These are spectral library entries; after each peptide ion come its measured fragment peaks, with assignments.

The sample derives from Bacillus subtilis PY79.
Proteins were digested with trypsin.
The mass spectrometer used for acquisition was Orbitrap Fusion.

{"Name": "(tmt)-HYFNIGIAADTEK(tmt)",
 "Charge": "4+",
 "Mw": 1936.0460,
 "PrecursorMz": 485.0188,
 "mass_to_charge": [1074.598, 1046.602, 1029.583, 961.512, 944.486, 933.517, 916.489, 904.491, 886.483, 876.496, 859.471, 845.460, 791.407, 774.421, 773.398, 763.412, 746.388, 721.395, 703.385, 694.390, 677.364, 649.368, 606.369, 530.295, 527.304, 505.320, 502.300, 487.310, 457.336, 453.211, 442.324, 429.746, 414.293, 397.219, 376.277, 367.231, 343.256, 339.236, 329.240, 325.163, 279.153, 267.121, 259.269, 258.109, 248.182, 242.151, 230.171, 228.135, 223.095, 209.079, 203.103, 200.140, 199.072, 189.088, 176.160, 171.113, 157.127, 143.118, 143.082, 136.076, 120.081, 115.087, 110.072, 102.055],
 "height": [32, 31, 18, 888, 110, 23, 28, 174, 28, 204, 98, 44, 999, 52, 56, 117, 49, 59, 119, 17, 209, 121, 109, 238, 19, 312, 33, 126, 19, 36, 32, 23, 36, 18, 523, 206, 18, 32, 29, 322, 24, 53, 386, 18, 77, 28, 210, 25, 17, 116, 25, 23, 20, 20, 35, 29, 20, 46, 23, 105, 119, 18, 28, 34],
 "ion": ["b7", "a7", "", "b6", "b6-NH3", "a6", "", "b5", "b5-H2O", "a5", "", "y6-H2O", "b4", "y5-H2O", "b4-H2O", "a4", "", "y4", "y4-H2O", "", "b3", "a3", "y3", "b2", "", "y2", "a2", "y2-H2O", "", "", "", "", "", "", "y1", "b1", "", "a1", "", "", "", "", "", "internal AAD", "", "internal GIA", "cleaved tag", "internal NI", "", "", "", "internal NI-CO", "", "", "", "internal IG", "", "internal IG-CO", "internal AA", "immonium Y", "immonium F", "internal AA-CO", "immonium H", "immonium E"]}
ID confidence: high, 99%

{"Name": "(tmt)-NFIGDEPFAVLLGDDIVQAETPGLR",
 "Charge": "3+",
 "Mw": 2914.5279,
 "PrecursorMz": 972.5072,
 "mass_to_charge": [2150.121, 1726.882, 1596.835, 1483.761, 1370.694, 1319.674, 1221.603, 1206.597, 1198.634, 1193.606, 1150.564, 1091.564, 1083.616, 1003.497, 978.480, 976.546, 970.531, 970.016, 906.444, 905.457, 871.466, 854.437, 847.503, 777.400, 776.416, 766.400, 746.427, 743.408, 738.405, 672.372, 605.352, 575.788, 543.328, 540.304, 512.309, 499.300, 442.279, 433.299, 425.251, 401.169, 393.235, 376.277, 365.240, 345.198, 326.172, 316.167, 259.268, 248.182, 245.129, 230.171, 229.119, 227.104, 217.134, 213.088, 201.124, 199.108, 188.160, 185.166, 178.232, 176.160, 175.119, 136.076, 120.081, 110.072],
 "height": [70, 33, 94, 104, 192, 128, 177, 74, 35, 35, 71, 300, 71, 155, 262, 201, 141, 31, 657, 102, 76, 31, 93, 200, 43, 273, 41, 45, 32, 35, 80, 46, 121, 259, 101, 36, 140, 31, 74, 33, 282, 137, 128, 73, 143, 68, 999, 32, 63, 487, 39, 90, 94, 157, 47, 49, 46, 39, 130, 51, 151, 131, 93, 32],
 "ion": ["", "", "", "y14", "y13", "b10", "", "", "y11", "", "", "", "y10", "", "", "", "y9", "", "", "b6", "y8", "y8-NH3", "", "", "b5", "", "", "y7", "", "y6", "", "", "y5", "", "", "", "y4", "", "y4-NH3", "internal LGDD", "", "", "", "", "", "internal PFA", "", "", "", "cleaved tag", "", "", "", "", "", "", "", "", "", "", "y1", "", "immonium F", ""]}
ID confidence: fairly high, 90%